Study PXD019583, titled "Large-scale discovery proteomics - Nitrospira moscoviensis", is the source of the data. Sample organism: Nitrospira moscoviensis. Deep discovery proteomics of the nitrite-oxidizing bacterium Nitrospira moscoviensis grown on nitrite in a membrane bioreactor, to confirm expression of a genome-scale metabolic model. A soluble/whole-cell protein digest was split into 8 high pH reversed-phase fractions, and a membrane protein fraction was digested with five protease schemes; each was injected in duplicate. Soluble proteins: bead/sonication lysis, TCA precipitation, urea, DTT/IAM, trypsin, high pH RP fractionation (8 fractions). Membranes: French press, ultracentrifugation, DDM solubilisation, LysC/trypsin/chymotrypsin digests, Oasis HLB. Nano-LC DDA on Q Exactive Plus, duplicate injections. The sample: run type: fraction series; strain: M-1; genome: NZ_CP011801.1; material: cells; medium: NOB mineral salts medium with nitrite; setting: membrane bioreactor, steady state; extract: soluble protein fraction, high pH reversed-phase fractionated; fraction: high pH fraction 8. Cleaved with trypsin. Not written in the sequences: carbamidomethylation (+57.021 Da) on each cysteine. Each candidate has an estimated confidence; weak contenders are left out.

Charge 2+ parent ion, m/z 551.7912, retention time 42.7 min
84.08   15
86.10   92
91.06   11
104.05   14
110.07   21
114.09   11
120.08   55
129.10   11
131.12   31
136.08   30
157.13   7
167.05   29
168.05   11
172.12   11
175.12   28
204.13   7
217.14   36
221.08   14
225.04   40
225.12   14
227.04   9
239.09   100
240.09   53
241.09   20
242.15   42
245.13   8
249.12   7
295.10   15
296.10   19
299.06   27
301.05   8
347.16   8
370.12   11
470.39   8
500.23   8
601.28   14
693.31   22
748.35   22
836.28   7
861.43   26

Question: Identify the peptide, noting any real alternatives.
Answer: LQLFTGMHR
Confidence in the match: very strong

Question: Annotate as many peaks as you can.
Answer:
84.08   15 ?
86.10   92 imm L/I
91.06   11 ?
104.05   14 imm M
110.07   21 imm H
114.09   11 ?
120.08   55 imm F
129.10   11 ?
131.12   31 ?
136.08   30 ?
157.13   7 ?
167.05   29 ?
168.05   11 ?
172.12   11 ?
175.12   28 y1
204.13   7 ?
217.14   36 ?
221.08   14 ?
225.04   40 ?
225.12   14 b2-NH3
227.04   9 ?
239.09   100 ?
240.09   53 ?
241.09   20 ?
242.15   42 b2
245.13   8 ?
249.12   7 ?
295.10   15 ?
296.10   19 ?
299.06   27 ?
301.05   8 ?
347.16   8 ?
370.12   11 ?
470.39   8 ?
500.23   8 y4
601.28   14 y5
693.31   22 ?
748.35   22 y6
836.28   7 ?
861.43   26 y7

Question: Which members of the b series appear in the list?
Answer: b2.

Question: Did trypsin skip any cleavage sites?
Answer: Missed cleavages: none.